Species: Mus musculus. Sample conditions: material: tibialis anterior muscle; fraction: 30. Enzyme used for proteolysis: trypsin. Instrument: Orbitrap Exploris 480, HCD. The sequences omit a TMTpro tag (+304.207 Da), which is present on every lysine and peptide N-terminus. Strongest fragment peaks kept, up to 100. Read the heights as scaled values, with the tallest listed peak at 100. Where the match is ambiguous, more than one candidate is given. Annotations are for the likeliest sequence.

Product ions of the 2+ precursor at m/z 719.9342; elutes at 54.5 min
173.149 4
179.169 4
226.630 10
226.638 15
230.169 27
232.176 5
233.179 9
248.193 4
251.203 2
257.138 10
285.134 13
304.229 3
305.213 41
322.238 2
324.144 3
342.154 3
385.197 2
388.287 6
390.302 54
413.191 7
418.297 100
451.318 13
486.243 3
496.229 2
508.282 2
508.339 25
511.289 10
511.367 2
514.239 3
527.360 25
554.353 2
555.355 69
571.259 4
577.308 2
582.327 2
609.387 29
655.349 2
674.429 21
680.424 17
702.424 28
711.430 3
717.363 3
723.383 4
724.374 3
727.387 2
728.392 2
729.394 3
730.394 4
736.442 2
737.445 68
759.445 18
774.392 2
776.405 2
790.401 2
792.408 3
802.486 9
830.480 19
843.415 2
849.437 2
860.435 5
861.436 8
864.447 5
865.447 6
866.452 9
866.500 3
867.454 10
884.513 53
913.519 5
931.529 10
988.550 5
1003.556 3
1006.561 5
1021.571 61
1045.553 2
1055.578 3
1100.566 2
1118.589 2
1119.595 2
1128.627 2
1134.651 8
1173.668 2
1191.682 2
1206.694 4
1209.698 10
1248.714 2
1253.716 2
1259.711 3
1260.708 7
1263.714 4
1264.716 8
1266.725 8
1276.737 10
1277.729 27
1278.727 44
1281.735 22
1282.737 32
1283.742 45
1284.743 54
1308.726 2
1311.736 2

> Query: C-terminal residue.
Lysine, K.

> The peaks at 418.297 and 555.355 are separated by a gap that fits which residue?
Here the gap is 137.058, a match for histidine (H) with its residue mass of 137.059.

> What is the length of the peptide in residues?
8 residues in total.

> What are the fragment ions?
y1 = 451.318, y2 = 508.339, y3 = 609.387, y4 = 680.424, y5 = 737.445, y6 = 884.513, y7 = 1021.571, y7^2 = 511.289, b1 = 418.297, b2 = 555.355, b3 = 702.424, b4 = 759.445, b5 = 830.480, b6 = 931.529, b7 = 988.550, y6-H2O = 866.500, y7-H2O = 1003.556, b6-H2O = 913.519, a1 = 390.302, a2 = 527.360, a3 = 674.429, a5 = 802.486, int(HF-CO) = 257.138, int(HF) = 285.134, int(HFG) = 342.154, int(HFGA) = 413.191, cleaved tag = 305.213

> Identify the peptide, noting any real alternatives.
IHFGATGK
ID confidence: very high
Alternatives: -

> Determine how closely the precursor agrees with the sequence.
The calculated value is m/z 719.9367, and the resulting error is -3.5 ppm.

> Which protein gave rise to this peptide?
Myosin-4 (Myh4, Q5SX39), residues 253 to 260; number of other genes with the same peptide: 3.

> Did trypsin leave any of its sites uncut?
It has none.